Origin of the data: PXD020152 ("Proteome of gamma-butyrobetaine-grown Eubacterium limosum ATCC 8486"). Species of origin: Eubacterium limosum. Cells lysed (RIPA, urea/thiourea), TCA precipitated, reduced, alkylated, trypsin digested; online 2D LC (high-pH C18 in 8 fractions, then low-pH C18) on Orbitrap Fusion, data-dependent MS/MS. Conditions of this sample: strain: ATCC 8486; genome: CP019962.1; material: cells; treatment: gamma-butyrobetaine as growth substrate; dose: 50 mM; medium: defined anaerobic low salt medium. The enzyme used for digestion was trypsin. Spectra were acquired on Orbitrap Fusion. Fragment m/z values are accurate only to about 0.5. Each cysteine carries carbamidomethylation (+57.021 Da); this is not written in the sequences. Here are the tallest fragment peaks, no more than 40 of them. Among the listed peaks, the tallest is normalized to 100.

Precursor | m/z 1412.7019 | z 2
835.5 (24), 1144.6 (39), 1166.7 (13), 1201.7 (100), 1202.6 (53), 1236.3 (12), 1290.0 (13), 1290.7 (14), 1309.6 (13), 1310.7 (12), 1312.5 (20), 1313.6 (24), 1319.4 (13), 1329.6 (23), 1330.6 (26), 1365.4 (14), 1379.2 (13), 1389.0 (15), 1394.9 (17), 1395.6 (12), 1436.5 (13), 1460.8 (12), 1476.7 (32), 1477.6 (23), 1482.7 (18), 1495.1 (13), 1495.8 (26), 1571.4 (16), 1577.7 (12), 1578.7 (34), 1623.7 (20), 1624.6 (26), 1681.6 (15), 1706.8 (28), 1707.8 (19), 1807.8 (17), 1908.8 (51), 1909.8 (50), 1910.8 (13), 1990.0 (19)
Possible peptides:
1. GNAIGMSSVVTTETFQGPVIETQCIGK	90%
Mods: only the fixed ones; Molecular formula: C120H198N32O42S2; Mass error: +3.9 ppm; Measured neutral mass: 2823.389 Da
Explained peaks: {"835.5": "y7", "1144.6": "y10", "1201.7": "y11", "1202.6": "y11 isotope", "1312.5": "y12-17", "1329.6": "y12", "1330.6": "b14-18", "1476.7": "y13", "1495.8": "b15", "1577.7": "y14", "1623.7": "b16", "1706.8": "y15", "1707.8": "y15 isotope", "1807.8": "y16", "1908.8": "y17", "1909.8": "y17 isotope", "1990.0": "b20"}